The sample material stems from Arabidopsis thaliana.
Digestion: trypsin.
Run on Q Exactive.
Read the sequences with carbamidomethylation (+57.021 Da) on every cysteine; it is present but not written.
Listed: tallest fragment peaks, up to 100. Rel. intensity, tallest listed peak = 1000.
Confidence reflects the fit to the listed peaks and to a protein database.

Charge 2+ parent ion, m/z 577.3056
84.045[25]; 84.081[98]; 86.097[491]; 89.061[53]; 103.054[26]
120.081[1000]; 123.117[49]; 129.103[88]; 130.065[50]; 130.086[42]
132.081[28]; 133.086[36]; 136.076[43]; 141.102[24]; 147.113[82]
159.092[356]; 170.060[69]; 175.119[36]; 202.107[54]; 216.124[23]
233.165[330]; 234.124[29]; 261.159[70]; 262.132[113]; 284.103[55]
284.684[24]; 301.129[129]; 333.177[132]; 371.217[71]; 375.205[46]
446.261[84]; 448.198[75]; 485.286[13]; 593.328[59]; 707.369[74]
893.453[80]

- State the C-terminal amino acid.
  Lysine (K).

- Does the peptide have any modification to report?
  No, nothing to report.

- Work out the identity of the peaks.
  {"147.113": "y1", "333.177": "y3", "446.261": "y4", "593.328": "y5", "707.369": "y6", "893.453": "y7", "261.159": "b2", "129.103": "y1-H2O", "130.086": "y1-NH3", "233.165": "a2", "301.129": "internal WN", "375.205": "internal NFL", "448.198": "internal WNF", "84.081": "immonium K-NH3", "86.097": "immonium L/I", "120.081": "immonium F", "159.092": "immonium W"}

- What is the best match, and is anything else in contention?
  FLWNFLADK (very high, 99%)